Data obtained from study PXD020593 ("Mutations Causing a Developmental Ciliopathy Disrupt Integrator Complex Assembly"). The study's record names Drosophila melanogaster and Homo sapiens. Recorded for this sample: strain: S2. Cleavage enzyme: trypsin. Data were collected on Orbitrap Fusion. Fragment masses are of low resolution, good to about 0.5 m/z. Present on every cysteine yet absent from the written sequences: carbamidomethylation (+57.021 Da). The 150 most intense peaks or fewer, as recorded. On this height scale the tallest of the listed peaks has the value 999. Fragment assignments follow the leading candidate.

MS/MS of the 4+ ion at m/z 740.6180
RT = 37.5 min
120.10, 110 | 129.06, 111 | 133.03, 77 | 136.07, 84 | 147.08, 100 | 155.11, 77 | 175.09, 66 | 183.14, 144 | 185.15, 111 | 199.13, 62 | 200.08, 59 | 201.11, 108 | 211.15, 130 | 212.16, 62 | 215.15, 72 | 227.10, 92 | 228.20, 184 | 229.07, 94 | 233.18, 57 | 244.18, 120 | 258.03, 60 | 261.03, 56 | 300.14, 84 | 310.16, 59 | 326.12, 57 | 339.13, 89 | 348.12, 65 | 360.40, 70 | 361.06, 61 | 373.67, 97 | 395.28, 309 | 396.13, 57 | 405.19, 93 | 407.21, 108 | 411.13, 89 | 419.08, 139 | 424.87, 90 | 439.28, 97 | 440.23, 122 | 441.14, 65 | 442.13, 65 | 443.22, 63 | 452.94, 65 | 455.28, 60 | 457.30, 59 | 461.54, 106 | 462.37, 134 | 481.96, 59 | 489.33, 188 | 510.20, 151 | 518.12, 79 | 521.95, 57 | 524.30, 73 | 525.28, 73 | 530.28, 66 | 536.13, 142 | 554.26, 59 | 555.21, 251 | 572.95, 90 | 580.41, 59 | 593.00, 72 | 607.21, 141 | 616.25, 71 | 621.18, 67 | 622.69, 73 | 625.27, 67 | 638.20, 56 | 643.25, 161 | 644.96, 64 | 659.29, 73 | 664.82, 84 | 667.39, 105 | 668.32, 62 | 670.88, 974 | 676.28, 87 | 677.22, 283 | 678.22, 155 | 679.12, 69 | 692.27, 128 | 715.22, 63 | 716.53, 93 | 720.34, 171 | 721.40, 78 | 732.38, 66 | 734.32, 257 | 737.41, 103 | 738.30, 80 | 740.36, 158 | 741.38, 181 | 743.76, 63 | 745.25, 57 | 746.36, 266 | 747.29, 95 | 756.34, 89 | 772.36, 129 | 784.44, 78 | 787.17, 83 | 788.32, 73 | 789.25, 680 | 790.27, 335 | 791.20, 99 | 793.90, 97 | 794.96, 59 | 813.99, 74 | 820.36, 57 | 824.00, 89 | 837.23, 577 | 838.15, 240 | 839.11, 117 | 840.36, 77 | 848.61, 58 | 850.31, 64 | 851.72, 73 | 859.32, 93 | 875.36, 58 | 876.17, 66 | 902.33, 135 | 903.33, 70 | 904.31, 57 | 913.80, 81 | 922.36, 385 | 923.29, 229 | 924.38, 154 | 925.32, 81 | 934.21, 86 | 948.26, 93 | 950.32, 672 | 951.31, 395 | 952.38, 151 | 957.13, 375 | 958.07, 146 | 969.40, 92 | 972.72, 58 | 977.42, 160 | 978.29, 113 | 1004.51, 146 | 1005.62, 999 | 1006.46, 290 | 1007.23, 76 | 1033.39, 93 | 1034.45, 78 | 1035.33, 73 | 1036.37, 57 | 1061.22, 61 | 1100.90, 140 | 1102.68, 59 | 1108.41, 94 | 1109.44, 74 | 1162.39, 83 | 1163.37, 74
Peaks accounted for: 147.08 y1 +K; 555.21 y4 +CTF; 692.27 y5 +H; 789.25 y6 +P; 902.33 y7 +L; 1033.39 y8 +M; 1162.39 y9 +E; 957.13 y16 2+; 1005.62 y17 2+ +P; 670.88 y17 3+; 677.22 b5; 339.13 b5 2+; 837.23 b6 +C; 419.08 b6 2+; 950.32 b7 +L; 922.36 a7; 395.28 y3 or y6 2+; 120.10 imm. F; 678.22 b5 13C; 790.27 y6 13C; 838.15 b6 13C; 903.33 y7 13C; 951.31 b7 13C; 1034.45 y8 13C; 1163.37 y9 13C
Likeliest peptide: YRELDCLPPLVEALQEMLPHCTFK
ID confidence: confident
Not ruled out: nothing close
Share of listed intensity explained: 40%
Species: Drosophila melanogaster